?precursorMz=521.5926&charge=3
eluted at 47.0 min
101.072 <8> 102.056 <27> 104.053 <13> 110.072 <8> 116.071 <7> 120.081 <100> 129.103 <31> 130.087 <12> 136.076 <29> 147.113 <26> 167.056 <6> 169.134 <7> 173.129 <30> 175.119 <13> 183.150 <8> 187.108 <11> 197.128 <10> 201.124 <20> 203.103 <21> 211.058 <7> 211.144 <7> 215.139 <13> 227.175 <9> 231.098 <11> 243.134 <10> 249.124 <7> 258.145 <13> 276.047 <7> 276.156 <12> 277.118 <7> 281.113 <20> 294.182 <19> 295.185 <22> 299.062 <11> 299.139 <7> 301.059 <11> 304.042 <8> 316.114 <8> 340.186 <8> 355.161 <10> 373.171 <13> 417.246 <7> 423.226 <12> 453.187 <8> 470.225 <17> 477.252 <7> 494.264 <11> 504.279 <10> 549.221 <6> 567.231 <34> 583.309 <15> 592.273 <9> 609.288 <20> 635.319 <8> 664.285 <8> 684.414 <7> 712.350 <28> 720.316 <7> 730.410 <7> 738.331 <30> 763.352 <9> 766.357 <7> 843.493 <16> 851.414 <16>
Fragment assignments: y1 147.113 | y2 276.156 | y3 423.226 | y4 494.264 | y5 609.288 | y6 738.331 | y7 851.414 | b3 373.171 | b4 470.225 | b5 583.309 | b6 712.350 | y1-18 129.103 | y1-17 130.087 | y2-18 258.145 | y6-18 720.316 | b3-18 355.161 | int EDA 316.114 | int EPL 340.186 | Imm-E 102.056 | Imm-F 120.081
Best candidate: KDEPLEIEDAFEK
Assignment confidence: near certain
Molecular formula: C69H107N15O26; Calculated mass: 1561.7512 Da; Error: +3.1 ppm; Share of listed intensity explained: 45%; Specificity: one end was not made by the enzyme; Stretches of unproven order: K1-E3

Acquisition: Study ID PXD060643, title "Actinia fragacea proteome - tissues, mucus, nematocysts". Species of origin: Actinia fragacea. The sample was digested using trypsin. MS2 spectra: HCD, acquired on Q Exactive HF.